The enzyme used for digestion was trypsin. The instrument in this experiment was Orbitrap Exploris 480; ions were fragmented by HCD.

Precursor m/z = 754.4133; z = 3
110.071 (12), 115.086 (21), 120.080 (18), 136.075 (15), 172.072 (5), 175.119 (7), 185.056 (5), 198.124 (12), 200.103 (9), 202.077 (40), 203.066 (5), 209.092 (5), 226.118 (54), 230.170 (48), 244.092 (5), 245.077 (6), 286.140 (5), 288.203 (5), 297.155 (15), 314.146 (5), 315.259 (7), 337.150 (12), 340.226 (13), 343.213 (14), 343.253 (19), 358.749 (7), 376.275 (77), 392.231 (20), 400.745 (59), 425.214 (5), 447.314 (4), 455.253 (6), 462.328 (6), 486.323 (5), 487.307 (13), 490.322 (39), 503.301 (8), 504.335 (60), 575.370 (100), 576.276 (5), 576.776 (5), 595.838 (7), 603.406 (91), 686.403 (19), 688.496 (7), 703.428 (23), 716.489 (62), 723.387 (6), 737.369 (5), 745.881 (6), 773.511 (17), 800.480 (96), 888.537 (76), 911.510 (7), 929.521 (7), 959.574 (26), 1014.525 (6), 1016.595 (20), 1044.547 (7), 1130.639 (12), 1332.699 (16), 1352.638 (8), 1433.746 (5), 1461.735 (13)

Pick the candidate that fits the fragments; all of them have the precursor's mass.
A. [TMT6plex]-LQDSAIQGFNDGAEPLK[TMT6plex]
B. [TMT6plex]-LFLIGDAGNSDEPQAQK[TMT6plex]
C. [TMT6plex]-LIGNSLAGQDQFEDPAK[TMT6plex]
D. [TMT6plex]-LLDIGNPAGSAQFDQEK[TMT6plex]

B fits best.

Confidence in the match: high
Peak assignments:
y1 +K[TMT6plex]: 376.275
y2 +Q: 504.335
y3 +A: 575.370
y4 +Q: 703.428
y5 +P: 800.480
y5++: 400.745
y6 +E: 929.521
y7 +D: 1044.547
b1 +[TMT6plex]-L: 343.253
b2 +F: 490.322
b3 +L: 603.406
b4 +I: 716.489
b5 +G: 773.511
b6 +D: 888.537
b7 +A: 959.574
b8 +G: 1016.595
b9 +N: 1130.639
b11 +SD: 1332.699
b12 +E: 1461.735
y2-H2O: 486.323
y2-NH3: 487.307
y4-NH3: 686.403
y5-NH3++: 392.231
y6-H2O: 911.510
a1: 315.259
a2: 462.328
a4: 688.496
a12: 1433.746
GN internal: 172.072
SD-H2O internal: 185.056
PQ-CO internal: 198.124
QA internal: 200.103
SD internal: 203.066
PQ internal: 226.118
GDA internal: 244.092
DE internal: 245.077
IGD internal: 286.140
PQA internal: 297.155
PQAQ internal: 425.214
Imm-F: 120.080
tag ion: 230.170